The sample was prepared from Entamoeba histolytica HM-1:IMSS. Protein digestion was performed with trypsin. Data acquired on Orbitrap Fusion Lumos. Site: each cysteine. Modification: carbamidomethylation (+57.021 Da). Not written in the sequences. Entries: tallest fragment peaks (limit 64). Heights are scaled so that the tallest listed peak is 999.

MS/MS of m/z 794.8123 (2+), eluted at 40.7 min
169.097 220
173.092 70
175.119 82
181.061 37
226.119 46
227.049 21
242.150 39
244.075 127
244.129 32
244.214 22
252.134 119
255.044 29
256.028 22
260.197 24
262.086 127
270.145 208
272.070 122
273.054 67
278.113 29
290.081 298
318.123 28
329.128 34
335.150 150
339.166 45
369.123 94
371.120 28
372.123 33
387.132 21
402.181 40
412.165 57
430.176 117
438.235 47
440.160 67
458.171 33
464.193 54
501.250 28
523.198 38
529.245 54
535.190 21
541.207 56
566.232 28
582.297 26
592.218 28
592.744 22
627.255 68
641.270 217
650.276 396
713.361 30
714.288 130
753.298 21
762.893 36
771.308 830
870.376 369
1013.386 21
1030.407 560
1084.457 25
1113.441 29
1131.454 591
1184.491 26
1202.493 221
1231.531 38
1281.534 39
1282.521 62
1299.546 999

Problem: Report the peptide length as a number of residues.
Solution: It contains 13 residues.

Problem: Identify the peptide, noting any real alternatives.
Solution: ECPATCVGSYECR - high, 99%

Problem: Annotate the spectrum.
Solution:
  169.10 int PA
  173.09 int AT
  175.12 y1
  226.12 int VGS-18
  244.13 int VGS
  252.13 int PAT-18
  262.09 a2
  270.15 int PAT
  272.07 b2-18
  290.08 b2
  318.12 y2-17
  329.13 int CPA
  335.15 y2
  369.12 b3-18
  387.13 b3
  430.18 a4
  440.16 b4-18
  458.17 b4
  464.19 y3
  529.25 int PATCV
  541.21 b5-18
  566.23 y9(2+)
  592.74 y10-18(2+)
  627.26 y4
  641.27 y11-18(2+)
  650.28 y11(2+)
  714.29 y5
  753.30 y6-18
  771.31 y6
  870.38 y7
  1013.39 y8-17
  1030.41 y8
  1113.44 y9-18
  1131.45 y9
  1184.49 y10-18
  1202.49 y10
  1281.53 y11-18
  1282.52 y11-17
  1299.55 y11

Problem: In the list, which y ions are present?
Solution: y1, y2, y3, y4, y5, y6, y7, y8, y9, y10 and y11.

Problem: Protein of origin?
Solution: Galactose-specific adhesin 170kD subunit (EHI_077500, C4M8N3), residues 444 to 456 (not unique: other genes encoding it, 1).